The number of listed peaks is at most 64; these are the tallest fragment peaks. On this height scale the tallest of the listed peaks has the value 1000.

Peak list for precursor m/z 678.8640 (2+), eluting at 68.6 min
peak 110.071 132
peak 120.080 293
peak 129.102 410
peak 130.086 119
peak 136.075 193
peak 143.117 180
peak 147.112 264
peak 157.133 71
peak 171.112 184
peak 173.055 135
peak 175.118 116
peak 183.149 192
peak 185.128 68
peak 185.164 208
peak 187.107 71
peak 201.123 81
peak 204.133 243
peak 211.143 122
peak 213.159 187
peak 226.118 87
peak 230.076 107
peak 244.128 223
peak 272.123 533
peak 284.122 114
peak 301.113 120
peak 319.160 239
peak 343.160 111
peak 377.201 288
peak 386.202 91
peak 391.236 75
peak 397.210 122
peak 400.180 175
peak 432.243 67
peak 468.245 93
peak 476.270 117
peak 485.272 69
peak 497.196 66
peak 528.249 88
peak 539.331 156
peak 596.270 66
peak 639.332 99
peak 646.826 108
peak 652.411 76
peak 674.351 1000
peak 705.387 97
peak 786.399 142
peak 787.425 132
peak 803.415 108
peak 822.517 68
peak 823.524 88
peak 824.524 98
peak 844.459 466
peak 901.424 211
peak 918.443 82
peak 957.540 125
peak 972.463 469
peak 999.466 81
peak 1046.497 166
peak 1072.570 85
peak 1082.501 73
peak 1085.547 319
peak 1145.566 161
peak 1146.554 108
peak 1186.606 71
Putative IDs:
- VANDLGIPADLMK, 99%
Modified residues: none
Precursor error: +1.1 ppm
Matched intensity: 33%
Bond coverage: 7 of 12
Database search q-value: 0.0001
Neutral mass: 1355.713 Da
Residues the ladder does not order: V1-A2, G6-I7, P8-D10, L11-M12
Annotation:
y1-H2O+ 129.102
y1-NH3+ 130.086
a2+ 143.117
y1+ 147.112
b2+ 171.112
int PAD 284.122
int AND 301.113
int NDL 343.160
y3+ 391.236
b4+ 400.180
int PADLM 528.249
y6+ 674.351
y8+ 844.459
y9+ 957.540
y10+ 1072.570
y11+ 1186.606

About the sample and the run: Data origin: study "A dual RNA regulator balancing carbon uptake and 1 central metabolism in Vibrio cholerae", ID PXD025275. Origin (species): Vibrio cholerae O1 biovar El Tor str. N16961. Experimental condition: material: cell lysate immunoprecipitate; genotype: wild type with SPA-tagged vcdP over-expression plasmid; treatment: anti-FLAG pull-down; medium: LB; time: mid-log phase. The proteins had been digested by trypsin. MS2 spectra: HCD, acquired on Q Exactive Plus.